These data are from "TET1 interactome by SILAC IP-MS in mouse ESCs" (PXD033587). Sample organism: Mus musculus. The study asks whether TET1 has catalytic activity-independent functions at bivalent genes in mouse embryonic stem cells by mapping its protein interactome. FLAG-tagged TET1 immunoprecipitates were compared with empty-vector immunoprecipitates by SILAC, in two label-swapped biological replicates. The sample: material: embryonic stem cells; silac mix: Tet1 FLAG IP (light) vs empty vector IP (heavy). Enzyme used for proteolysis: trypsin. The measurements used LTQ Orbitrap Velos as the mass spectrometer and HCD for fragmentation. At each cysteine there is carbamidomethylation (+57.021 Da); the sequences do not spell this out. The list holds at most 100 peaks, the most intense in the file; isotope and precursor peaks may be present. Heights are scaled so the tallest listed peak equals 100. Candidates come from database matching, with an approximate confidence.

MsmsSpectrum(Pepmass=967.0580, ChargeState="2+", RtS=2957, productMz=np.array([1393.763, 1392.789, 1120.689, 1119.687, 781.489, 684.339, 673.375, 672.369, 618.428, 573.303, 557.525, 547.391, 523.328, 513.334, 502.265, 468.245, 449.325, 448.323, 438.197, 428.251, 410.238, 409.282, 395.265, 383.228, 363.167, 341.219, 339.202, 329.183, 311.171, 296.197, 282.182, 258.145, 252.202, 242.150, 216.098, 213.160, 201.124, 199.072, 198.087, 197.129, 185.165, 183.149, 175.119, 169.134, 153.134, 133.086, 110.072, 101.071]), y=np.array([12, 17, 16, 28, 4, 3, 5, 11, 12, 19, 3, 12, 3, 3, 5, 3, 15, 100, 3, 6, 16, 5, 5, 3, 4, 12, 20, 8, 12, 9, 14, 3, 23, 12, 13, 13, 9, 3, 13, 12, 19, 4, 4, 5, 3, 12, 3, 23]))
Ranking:
#1 VLQSLGSEPIQYAVPVVK(+6.02) (very high, 99%)
PTMs: a heavy SILAC label on K18 | Calculated monoisotopic mass: 1932.1027 Da | Mass error: -0.7 ppm | Intensity explained: 87% | From protein: Unconventional myosin-Ic (Myo1c, Q9WTI7) | Protein positions: 910-927 | Species: Mus musculus
Ion assignments: {"448.323": "y4", "1119.687": "y10", "101.071": "imm. Q", "252.202": "y2", "339.202": "PIQ internal", "185.165": "a2", "573.303": "PIQYA internal", "1392.789": "y13", "1120.689": "y10 13C", "410.238": "b4-H2O", "449.325": "y4 13C", "198.087": "QS-H2O internal", "213.160": "b2", "216.098": "QS internal", "341.219": "b3", "547.391": "y5", "311.171": "LQS-H2O internal", "197.129": "VP internal", "242.150": "LQ internal", "618.428": "y6", "672.369": "PIQYAV internal", "296.197": "VPV internal", "201.124": "SL internal", "329.183": "LQS internal", "428.251": "b4", "502.265": "PIQY internal", "673.375": "PIQYAV internal 13C", "169.134": "VP-CO internal", "395.265": "VPVV internal", "781.489": "y7", "363.167": "QYA internal", "153.134": "y1", "468.245": "EPIQ internal", "523.328": "b5-H2O", "258.145": "SLG internal"}